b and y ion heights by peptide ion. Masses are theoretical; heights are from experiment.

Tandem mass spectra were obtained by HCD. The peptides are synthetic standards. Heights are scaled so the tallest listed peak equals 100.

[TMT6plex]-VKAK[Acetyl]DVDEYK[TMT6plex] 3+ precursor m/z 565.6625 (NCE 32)
349.742   14% [b4²⁺]
376.276   90% [y1]
407.255   73% [b5²⁺]
456.789   10% [b6²⁺]
457.334   44% [b2]
514.303   13% [b7²⁺]
528.371   23% [b3]
539.339   99% [y2]
578.824   3% [b8²⁺]
668.382   52% [y3]
698.476   19% [b4]
783.409   100% [y4]
813.503   33% [b5]
882.477   20% [y5]
912.572   6% [b6]
997.504   26% [y6]

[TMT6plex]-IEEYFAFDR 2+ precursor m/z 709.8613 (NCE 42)
175.119   100% [y1]
290.146   7% [y2]
343.254   18% [b1]
437.214   4% [y3]
472.297   16% [b2]
508.251   5% [y4]
601.339   28% [b3]
655.320   3% [y5]
764.403   23% [b4]
818.383   7% [y6]
911.471   10% [b5]
947.426   5% [y7]
982.508   5% [b6]
1076.468   4% [y8]
1244.604   3% [b8]

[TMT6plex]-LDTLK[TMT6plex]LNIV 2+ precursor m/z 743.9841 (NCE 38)
231.170   4% [y2]
343.254   16% [b1]
458.281   37% [b2]
515.347   32% [y7²⁺]
559.329   12% [b3]
571.881   23% [b6²⁺]
628.903   100% [b7²⁺]
672.413   11% [b4]
685.445   29% [b8²⁺]
815.555   7% [y5]
928.639   3% [y6]
1029.671   12% [b5]
1144.714   7% [y8]